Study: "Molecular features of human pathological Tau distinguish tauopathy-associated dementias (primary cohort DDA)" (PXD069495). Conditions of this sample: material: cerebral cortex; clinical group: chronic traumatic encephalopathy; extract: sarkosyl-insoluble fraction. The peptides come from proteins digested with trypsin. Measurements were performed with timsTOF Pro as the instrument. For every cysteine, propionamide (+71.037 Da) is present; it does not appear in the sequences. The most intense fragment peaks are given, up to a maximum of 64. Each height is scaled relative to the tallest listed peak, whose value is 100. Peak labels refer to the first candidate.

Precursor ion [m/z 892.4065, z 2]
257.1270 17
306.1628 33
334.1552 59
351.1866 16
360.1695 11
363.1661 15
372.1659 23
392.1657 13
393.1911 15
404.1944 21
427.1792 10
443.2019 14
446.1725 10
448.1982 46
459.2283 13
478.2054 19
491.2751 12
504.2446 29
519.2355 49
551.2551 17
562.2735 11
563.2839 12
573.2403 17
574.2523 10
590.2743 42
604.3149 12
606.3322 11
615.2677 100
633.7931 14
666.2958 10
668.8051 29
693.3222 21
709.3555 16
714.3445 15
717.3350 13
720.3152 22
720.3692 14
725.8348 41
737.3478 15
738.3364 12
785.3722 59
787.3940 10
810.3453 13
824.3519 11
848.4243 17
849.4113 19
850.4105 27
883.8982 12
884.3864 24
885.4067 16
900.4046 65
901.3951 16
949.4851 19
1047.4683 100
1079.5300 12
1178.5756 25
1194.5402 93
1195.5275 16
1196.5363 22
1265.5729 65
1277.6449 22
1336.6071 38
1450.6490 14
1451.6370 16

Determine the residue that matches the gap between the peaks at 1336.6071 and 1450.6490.
Between the peaks lies a gap of 114.0419, matching asparagine (N), for which the residue mass is 114.0429.

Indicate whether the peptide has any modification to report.
No modifications to list.

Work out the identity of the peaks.
257.1270: int(NAA), 306.1628: a2, 334.1552: b2, 372.1659: int(WNA), 404.1944: int(NAAF), 443.2019: int(WNAA), 448.1982: b3, 478.2054: y3, 519.2355: b4, 562.2735: a5, 573.2403: b5-NH3, 590.2743: b5, 615.2677: y4, 668.8051: y11++, 714.3445: y5, 720.3152: b6-NH3, 725.8348: y12++, 737.3478: b6, 785.3722: y6, 810.3453: y13-NH3++, 883.8982: parent-NH3++, 900.4046: y7, 1047.4683: y8, 1194.5402: y9, 1265.5729: y10, 1336.6071: y11, 1450.6490: y12

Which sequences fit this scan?
- FWNAAFFDAVHCER - high, 99%